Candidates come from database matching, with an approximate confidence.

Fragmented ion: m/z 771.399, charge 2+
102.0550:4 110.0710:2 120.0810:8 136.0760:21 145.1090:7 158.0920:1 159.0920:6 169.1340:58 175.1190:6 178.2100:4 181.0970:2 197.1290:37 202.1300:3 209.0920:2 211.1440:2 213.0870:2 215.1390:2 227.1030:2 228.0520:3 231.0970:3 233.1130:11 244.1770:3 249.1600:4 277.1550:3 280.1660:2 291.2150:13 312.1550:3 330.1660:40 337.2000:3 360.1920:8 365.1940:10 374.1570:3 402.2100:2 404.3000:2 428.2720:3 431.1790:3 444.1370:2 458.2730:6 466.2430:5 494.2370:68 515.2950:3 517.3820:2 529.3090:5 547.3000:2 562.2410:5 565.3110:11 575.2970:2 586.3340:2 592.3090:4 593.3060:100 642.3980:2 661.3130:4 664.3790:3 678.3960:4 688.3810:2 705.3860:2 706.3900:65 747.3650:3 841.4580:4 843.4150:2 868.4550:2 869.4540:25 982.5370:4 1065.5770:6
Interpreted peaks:
- 233.1130: y(2) +VD
- 330.1660: y(3) +P
- 202.1300: b(1) +[iTRAQ4plex]-G
- 365.1940: b(2) +Y
- 494.2370: b(3) +E
- 593.3060: b(4) +V
- 706.3900: b(5) +I
- 869.4540: b(6) +Y
- 982.5370: b(7) +L
- 312.1550: y(3)-18
- 575.2970: b(4)-18
- 688.3810: b(5)-18
- 1065.5770: b(8)-18
- 337.2000: a(2)
- 466.2430: a(3)
- 565.3110: a(4)
- 678.3960: a(5)
- 841.4580: a(6)
- 169.1340: int. PV-28
- 197.1290: int. PV
- 209.0920: int. EP-18
- 213.0870: int. TE-18
- 215.1390: int. LT
- 227.1030: int. EP
- 231.0970: int. TE
- 249.1600: int. IY-28
- 277.1550: int. IY
- 102.0550: imm. E
- 136.0760: imm. Y
- 145.1090: intact tag
Peptide: [iTRAQ4plex]-GYEVIYLTEPVD
Est. probability: 99%
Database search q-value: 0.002; Specificity: one end was not made by the enzyme; Order not shown by the fragments: T8-E9, V11-D12

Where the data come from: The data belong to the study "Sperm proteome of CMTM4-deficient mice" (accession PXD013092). organism=Mus musculus. Conditions of this sample: material: sperm; itraq mix: Cmtm4 knockout and wild type. Cleavage enzyme: trypsin. Run on Q Exactive.